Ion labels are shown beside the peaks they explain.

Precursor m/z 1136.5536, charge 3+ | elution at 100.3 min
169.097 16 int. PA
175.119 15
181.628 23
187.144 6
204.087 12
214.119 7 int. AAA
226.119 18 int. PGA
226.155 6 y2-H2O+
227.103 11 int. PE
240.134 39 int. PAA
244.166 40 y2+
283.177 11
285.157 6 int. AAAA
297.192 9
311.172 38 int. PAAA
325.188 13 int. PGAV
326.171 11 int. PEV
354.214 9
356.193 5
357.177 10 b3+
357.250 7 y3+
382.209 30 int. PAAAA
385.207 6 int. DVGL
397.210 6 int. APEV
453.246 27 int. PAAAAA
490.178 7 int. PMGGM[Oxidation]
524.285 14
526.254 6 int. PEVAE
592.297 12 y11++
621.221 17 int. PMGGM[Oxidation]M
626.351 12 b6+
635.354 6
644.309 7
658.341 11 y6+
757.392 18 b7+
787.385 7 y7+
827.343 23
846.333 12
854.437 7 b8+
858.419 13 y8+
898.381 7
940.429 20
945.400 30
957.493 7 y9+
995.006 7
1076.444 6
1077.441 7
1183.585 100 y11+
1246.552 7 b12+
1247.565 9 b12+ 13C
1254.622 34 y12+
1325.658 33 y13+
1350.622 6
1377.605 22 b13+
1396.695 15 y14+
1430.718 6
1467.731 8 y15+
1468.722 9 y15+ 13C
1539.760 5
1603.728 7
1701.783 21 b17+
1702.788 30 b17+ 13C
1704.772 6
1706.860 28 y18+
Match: IQDVGLMPMGGM[Oxidation]MPGAVPAAAAAAPEVAEGEDIPK 50%; alternatively IQDVGLMPM[Oxidation]GGMMPGAVPAAAAAAPEVAEGEDIPK 35%; alternatively IQDVGLMPMGGMM[Oxidation]PGAVPAAAAAAPEVAEGEDIPK 10%

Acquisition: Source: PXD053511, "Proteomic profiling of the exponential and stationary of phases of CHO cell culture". The sample under study is from Cricetulus griseus. Cells treated briefly with cycloheximide, pelleted, RIPA lysis with sonication, semi-automated SP3 tryptic digestion; nano-LC C18 (50 cm PepMap) 140 min gradient, Orbitrap Eclipse positive-mode DDA with HCD, Orbitrap MS2. The sample: strain: CHO-K1GS (non-antibody producing); material: cell pellet; medium: CD FortiCHO with 4 mM L-glutamine; treatment: cycloheximide before harvest; dose: 100 µg/ml for 5 min; time: 96 h (exponential phase). Digestion: trypsin. Mass spectrometer Orbitrap Eclipse, fragmentation HCD.